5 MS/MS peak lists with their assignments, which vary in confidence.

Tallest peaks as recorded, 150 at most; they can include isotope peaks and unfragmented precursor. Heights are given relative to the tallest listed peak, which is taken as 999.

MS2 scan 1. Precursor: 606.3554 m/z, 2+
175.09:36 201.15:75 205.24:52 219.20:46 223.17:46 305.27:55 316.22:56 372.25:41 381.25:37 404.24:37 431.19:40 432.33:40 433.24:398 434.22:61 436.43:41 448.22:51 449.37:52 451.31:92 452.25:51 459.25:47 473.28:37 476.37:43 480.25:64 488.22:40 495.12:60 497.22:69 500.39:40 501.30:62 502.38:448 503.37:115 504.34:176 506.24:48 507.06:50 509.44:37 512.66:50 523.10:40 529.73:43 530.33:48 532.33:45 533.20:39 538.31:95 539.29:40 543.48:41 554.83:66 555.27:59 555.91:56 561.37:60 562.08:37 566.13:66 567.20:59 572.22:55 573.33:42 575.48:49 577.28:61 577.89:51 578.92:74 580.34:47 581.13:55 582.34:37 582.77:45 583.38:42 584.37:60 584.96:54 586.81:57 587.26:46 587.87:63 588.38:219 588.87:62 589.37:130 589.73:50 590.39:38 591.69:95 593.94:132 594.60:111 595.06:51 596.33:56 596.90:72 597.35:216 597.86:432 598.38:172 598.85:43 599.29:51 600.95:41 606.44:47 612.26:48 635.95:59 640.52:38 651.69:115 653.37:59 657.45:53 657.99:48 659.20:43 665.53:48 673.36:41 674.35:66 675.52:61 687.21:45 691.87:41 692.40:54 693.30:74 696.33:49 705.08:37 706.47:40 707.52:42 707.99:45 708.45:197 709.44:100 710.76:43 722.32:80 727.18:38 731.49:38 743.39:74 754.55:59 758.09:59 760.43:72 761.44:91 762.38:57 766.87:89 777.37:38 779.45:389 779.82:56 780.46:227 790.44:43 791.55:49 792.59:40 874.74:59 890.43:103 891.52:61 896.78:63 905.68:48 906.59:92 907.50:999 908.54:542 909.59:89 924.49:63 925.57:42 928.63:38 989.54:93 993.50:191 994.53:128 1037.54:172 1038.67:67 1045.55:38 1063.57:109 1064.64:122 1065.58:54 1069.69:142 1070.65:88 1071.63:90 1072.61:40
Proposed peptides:
1. (itraq8)-QAGLSYIR (confidence 95%)
Assigned peaks:
b_6-NH3 907.50
b_6-NH3 iso1 908.54
b_1 433.24
y_7 779.45
p-H2O^2+ 597.35
y_6 708.45
b_2 504.34
b_7 1037.54
y_6 iso1 709.44
y_4 538.31
b_6-H2O 906.59
y_3 451.31
b_5 761.44
b_7 iso1 1038.67
b_4 674.35
b_6 924.49
b_3 561.37
a_2 476.37
b_6 iso1 925.57
y_4 iso1 539.29
y_1 175.09

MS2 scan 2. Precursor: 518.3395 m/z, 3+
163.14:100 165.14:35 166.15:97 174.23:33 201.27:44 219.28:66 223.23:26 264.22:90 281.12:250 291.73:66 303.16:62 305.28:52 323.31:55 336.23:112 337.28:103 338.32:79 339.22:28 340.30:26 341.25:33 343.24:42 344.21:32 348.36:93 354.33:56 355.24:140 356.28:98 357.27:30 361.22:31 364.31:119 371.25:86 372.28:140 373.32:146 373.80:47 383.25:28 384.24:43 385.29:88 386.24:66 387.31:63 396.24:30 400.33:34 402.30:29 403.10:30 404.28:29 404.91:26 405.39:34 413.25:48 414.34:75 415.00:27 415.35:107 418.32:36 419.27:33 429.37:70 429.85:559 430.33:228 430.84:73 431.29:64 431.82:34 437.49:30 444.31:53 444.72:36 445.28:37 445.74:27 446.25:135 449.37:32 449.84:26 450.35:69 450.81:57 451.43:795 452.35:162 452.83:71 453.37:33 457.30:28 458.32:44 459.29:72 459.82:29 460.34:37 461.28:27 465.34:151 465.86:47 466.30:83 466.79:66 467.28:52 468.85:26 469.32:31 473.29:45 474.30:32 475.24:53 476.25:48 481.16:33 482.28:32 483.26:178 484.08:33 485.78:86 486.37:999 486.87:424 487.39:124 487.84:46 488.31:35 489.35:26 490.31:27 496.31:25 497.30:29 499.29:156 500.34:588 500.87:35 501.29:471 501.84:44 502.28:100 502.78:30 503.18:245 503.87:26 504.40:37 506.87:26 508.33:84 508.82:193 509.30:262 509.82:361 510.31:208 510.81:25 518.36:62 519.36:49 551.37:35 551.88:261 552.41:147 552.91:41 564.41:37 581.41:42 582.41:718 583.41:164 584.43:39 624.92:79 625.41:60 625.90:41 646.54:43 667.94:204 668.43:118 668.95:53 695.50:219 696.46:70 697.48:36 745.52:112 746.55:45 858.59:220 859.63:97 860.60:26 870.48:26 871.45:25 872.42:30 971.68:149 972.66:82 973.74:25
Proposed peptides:
1. (itraq8)-IVEVLLMK(itraq8) (confidence 80%)
Assigned peaks:
b_6^2+ 486.37
y_1 451.43
y_2 582.41
b_5^2+ 429.85
y_6-H2O^2+ 509.82
b_7^2+ 551.88
b_5 858.59
y_3 695.50
y_2 iso1 583.41
y_1 iso1 452.35
b_6 971.68
b_4^2+ 373.32
b_4-H2O^2+ 364.31
b_4 745.52
b_5 iso1 859.63
y_3^2+ 348.36
b_6 iso1 972.66
y_3 iso1 696.46
b_4 iso1 746.55
b_3 646.54
b_1 418.32

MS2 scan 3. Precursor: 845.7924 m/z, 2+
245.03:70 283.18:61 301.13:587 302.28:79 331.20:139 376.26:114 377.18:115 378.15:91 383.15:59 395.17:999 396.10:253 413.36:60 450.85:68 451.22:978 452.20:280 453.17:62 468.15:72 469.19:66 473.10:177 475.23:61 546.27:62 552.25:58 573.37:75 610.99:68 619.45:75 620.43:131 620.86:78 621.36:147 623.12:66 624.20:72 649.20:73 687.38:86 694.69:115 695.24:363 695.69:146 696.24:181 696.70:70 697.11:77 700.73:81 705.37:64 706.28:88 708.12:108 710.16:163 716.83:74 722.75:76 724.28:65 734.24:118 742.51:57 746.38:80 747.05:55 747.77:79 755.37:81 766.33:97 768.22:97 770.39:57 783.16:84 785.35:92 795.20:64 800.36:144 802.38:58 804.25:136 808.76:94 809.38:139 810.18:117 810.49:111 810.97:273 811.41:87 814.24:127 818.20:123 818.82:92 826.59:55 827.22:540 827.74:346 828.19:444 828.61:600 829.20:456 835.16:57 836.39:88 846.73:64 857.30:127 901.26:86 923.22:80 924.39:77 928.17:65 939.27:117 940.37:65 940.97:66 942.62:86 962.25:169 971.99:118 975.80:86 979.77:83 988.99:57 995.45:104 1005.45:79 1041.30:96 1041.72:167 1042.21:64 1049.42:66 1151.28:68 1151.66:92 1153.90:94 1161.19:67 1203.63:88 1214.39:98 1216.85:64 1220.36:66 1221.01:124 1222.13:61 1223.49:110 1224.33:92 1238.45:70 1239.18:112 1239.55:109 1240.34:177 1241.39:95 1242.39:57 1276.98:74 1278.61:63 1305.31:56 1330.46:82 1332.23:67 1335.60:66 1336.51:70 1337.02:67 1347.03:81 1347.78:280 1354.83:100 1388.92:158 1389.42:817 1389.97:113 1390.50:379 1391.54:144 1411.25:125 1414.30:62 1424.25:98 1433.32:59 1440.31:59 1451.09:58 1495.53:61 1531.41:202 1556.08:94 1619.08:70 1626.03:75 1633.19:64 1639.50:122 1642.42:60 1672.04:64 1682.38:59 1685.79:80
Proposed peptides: none found

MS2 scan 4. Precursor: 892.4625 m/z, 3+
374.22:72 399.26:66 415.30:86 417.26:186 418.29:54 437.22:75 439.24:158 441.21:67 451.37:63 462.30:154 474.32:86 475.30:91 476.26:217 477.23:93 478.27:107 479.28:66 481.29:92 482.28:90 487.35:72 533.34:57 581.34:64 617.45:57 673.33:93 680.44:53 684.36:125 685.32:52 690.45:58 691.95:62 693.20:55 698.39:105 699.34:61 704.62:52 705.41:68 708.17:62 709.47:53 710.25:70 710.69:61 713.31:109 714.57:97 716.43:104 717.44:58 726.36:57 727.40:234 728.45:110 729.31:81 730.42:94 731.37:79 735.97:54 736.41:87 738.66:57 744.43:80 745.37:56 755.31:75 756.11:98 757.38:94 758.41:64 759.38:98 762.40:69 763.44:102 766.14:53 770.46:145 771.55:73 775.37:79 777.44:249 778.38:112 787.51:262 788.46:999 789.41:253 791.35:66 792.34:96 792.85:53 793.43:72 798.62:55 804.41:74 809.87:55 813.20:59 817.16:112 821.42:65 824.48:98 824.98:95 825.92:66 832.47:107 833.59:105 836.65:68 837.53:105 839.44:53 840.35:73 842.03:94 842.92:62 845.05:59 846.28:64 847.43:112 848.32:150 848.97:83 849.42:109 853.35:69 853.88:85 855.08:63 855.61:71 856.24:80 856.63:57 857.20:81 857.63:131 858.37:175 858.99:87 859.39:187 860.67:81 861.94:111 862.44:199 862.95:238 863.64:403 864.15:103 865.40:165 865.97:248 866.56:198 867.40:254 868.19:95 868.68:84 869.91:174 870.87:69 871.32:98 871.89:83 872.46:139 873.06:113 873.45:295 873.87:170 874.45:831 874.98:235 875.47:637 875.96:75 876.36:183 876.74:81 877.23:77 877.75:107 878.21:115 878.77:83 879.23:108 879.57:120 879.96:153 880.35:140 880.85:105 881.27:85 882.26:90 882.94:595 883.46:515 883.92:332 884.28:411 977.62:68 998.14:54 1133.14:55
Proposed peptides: none found

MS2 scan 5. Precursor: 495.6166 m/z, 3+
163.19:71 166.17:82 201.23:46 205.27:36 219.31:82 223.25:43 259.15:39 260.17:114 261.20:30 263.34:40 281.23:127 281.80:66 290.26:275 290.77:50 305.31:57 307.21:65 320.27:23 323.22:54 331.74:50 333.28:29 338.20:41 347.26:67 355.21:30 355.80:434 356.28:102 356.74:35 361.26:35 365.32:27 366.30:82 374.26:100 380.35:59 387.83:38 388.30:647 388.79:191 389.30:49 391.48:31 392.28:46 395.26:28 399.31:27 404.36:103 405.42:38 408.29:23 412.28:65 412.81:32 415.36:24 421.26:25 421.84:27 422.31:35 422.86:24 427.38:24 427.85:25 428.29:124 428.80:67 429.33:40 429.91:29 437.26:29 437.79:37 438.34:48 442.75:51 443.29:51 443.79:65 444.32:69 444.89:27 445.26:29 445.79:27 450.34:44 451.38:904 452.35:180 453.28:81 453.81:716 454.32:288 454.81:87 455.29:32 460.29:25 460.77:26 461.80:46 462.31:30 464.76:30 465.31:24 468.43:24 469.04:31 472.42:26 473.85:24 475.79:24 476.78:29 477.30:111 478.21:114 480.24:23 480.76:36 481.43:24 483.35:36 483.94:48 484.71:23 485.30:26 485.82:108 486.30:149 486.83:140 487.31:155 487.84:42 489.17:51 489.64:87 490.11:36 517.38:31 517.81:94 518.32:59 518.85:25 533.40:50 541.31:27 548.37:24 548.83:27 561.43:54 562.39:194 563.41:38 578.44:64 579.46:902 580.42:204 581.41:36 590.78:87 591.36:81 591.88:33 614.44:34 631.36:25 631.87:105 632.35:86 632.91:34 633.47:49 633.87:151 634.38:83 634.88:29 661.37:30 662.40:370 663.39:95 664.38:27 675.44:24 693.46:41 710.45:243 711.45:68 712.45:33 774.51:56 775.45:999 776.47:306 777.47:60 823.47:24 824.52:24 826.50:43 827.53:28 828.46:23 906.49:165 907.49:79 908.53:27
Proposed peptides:
1. (itraq8)-NNELMQK(itraq8) (confidence 80%)
Assigned peaks:
b_4 775.45
y_1 451.38
y_2 579.46
b_5^2+ 453.81
b_4^2+ 388.30
y_3^2+ 355.80
b_3 662.40
b_4 iso1 776.47
y_2^2+ 290.26
y_3 710.45
y_2 iso1 580.42
y_2-NH3 562.39
y_1 iso1 452.35
b_5 906.49
b_3 iso1 663.39
b_6^2+ 517.81
p-H2O^3+ 489.64
a_3 634.38
b_5 iso1 907.49
y_3 iso1 711.45
b_2 533.40
y_2-NH3 iso1 563.41

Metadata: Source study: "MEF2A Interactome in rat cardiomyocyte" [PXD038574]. Sample source (organism): Rattus norvegicus. Affinity purification of Flag-tagged MEF2A from primary neonatal rat cardiomyocytes was used to define the MEF2A interactome. Experimental condition: strain: Sprague Dawley; material: primary neonatal cardiomyocytes; treatment: anti-Flag immunoprecipitation; medium: DMEM/F12 with 10% fetal bovine serum; mixed conditions: 3 Flag-MEF2A transfected and 3 non-transfected control IPs. Digestion: trypsin. Tandem mass spectra were obtained on Orbitrap Fusion by means of CID fragmentation. Fragments were measured at unit resolution, so match them within 0.5 m/z.